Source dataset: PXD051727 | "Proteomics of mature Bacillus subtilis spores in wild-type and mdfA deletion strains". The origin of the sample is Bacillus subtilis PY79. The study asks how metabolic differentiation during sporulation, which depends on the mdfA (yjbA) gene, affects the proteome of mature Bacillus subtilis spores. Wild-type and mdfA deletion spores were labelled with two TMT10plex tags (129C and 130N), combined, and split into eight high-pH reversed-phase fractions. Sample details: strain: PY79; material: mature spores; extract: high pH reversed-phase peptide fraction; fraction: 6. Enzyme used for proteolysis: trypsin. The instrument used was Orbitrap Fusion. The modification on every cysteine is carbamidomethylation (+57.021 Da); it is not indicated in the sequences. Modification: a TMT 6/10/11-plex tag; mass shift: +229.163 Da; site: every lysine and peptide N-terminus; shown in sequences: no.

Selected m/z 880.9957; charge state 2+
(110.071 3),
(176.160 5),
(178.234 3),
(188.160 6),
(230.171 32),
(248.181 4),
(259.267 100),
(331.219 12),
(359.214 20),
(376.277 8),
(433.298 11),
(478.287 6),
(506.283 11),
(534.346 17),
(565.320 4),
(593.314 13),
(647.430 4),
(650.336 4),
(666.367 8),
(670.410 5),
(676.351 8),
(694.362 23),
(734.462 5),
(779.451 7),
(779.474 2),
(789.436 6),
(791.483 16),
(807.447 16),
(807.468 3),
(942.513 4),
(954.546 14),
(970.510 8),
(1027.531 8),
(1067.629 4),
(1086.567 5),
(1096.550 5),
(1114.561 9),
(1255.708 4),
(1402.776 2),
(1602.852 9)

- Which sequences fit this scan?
  EFSTLYGSITGK [0.99]

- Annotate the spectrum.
  230.171 (whole tag), 331.219 (a1), 359.214 (b1), 376.277 (y1), 433.298 (y2), 478.287 (a2), 506.283 (b2), 534.346 (y3), 565.320 (a3), 593.314 (b3), 647.430 (y4), 666.367 (a4), 676.351 (b4-H2O), 694.362 (b4), 734.462 (y5), 779.451 (a5), 789.436 (b5-H2O), 791.483 (y6), 807.447 (b5), 942.513 (a6), 954.546 (y7), 970.510 (b6), 1027.531 (b7), 1067.629 (y8), 1086.567 (a8), 1096.550 (b8-H2O), 1114.561 (b8), 1255.708 (y10), 1402.776 (y11)

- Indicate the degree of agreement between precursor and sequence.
  Theory gives m/z 880.9954; the error is then +0.4 ppm.

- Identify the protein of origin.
  Uncharacterized protein YhjR (yhjR, O07572), residues 65 to 76.